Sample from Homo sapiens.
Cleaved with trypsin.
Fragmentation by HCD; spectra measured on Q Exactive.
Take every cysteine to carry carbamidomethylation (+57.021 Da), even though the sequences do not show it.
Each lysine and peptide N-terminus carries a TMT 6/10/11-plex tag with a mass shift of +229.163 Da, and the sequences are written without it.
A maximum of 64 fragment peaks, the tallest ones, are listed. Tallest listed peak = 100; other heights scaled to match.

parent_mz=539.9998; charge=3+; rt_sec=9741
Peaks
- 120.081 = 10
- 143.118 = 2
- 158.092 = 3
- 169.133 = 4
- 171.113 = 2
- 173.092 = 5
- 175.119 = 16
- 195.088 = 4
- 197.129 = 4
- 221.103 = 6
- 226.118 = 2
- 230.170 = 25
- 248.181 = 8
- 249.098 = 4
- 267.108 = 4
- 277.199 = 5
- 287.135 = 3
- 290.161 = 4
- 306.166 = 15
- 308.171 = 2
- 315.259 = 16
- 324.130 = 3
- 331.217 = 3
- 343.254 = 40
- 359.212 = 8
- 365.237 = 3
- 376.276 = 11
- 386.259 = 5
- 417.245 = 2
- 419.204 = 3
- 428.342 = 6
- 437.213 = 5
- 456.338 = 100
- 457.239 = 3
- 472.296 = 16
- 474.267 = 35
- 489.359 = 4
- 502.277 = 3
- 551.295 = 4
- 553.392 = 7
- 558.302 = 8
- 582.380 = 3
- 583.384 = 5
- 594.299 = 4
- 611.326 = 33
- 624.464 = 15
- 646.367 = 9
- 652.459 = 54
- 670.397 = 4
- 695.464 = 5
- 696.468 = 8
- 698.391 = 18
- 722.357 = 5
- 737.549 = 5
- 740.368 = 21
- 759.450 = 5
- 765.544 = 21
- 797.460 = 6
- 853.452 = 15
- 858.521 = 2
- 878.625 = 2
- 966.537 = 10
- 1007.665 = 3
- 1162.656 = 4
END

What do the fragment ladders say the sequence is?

The precursor m/z of 539.9998 at charge 3+ translates to a neutral mass of 1616.978 Da.

Reading the y ions from the C-terminus, with water plus a proton (19.018) as the start:
y1 175.119: +156.101 = R
y3 417.245: +242.126 = a gap consistent with E + L/I
y4 474.267: +57.022 = G
y5 611.326: +137.059 = H
y6 740.368: +129.042 = E
y7 853.452: +113.084 = L/I
y8 966.537: +113.085 = L/I
y10 1162.656: +196.119 = a gap consistent with P + V
Remaining mass between the last y ion and MH+: 455.33 = a mass that would fit L/I + L/I, after taking off the terminal +229.16

Series: b; read from: N-terminus; start: a proton (1.007):
b1 343.254: +342.247 = L/I with the terminal +229.16
b2 456.338: +113.084 = L/I
b3 553.392: +97.054 = P
b4 652.459: +99.067 = V
b5 765.544: +113.085 = L/I
b6 878.625: +113.081 = L/I
b7 1007.665: +129.040 = E

That gives LLPVLLEHG<gap 242.126>R; these steps do not settle the rest. Each L may be isoleucine.

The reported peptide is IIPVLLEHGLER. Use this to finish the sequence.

- LE: calculated 242.127, observed 242.126
Peptide mass: 1616.982 Da (calculated).

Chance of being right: 0.99
Fragment ions: 175.119 (y1) | 417.245 (y3) | 474.267 (y4) | 611.326 (y5) | 306.166 (y5^2) | 740.368 (y6) | 853.452 (y7) | 966.537 (y8) | 1162.656 (y10) | 343.254 (b1) | 456.338 (b2) | 553.392 (b3) | 652.459 (b4) | 765.544 (b5) | 878.625 (b6) | 1007.665 (b7) | 158.092 (y1-NH3) | 287.135 (y2-NH3) | 457.239 (y4-NH3) | 594.299 (y5-NH3) | 722.357 (y6-H2O) | 315.259 (a1) | 428.342 (a2) | 624.464 (a4) | 737.549 (a5) | 143.118 (int(GL-CO)) | 169.133 (int(PV-CO)) | 171.113 (int(GL)) | 195.088 (int(HG)) | 197.129 (int(PV)) | 249.098 (int(EH-H2O)) | 267.108 (int(EH)) | 308.171 (int(HGL)) | 324.130 (int(EHG)) | 437.213 (int(LEHG)) | 230.170 (tag ion)